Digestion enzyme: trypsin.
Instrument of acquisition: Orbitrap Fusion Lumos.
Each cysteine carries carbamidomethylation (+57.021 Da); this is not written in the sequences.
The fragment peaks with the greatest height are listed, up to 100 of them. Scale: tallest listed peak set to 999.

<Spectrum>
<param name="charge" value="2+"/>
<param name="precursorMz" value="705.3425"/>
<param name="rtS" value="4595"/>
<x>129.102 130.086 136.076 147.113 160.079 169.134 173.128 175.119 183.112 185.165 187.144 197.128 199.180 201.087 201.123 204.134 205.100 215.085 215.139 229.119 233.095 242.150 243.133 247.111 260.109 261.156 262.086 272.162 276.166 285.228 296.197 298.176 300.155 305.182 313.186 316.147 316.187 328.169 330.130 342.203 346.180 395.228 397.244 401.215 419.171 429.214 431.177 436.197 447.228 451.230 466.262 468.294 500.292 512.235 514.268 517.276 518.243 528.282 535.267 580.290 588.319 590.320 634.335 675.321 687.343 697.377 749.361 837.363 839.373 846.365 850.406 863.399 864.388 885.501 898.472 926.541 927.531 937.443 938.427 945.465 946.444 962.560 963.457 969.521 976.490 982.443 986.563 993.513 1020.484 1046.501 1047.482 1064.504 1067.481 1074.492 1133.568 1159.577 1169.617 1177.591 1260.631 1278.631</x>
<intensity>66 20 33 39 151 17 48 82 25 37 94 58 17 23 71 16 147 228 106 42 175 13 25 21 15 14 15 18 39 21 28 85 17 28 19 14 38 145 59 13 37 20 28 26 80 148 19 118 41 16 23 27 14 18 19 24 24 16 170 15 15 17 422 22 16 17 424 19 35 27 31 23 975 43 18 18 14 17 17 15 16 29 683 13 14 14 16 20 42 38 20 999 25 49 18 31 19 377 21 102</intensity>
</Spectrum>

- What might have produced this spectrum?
  MTLTVDDVVCTR [confident, 99%]

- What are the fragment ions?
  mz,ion
175.119,y(1) +R
276.166,y(2) +T
436.197,y(3) +C
535.267,y(4) +V
634.335,y(5) +V
749.361,y(6) +D
864.388,y(7) +D
963.457,y(8) +V
1064.504,y(9) +T
1177.591,y(10) +L
1278.631,y(11) +T
233.095,b(2) +MT
346.180,b(3) +L
447.228,b(4) +T
419.171,y(3)-NH3
518.243,y(4)-NH3
1046.501,y(9)-H2O
1047.482,y(9)-NH3
1159.577,y(10)-H2O
580.290,y(10)-H2O²⁺
1260.631,y(11)-H2O
215.085,b(2)-H2O
328.169,b(3)-H2O
429.214,b(4)-H2O
528.282,b(5)-H2O
205.100,a(2)
173.128,internal-TV-CO
183.112,internal-TV-H2O
187.144,internal-TL-CO
197.128,internal-TL-H2O
201.123,internal-TV
215.139,internal-TL
260.109,internal-VC
262.086,internal-CT
298.176,internal-TLT-H2O
316.187,internal-TLT
330.130,internal-VDD
431.177,internal-TVDD

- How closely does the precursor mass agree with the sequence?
  Calculated m/z: 705.3418; error: +1.0 ppm.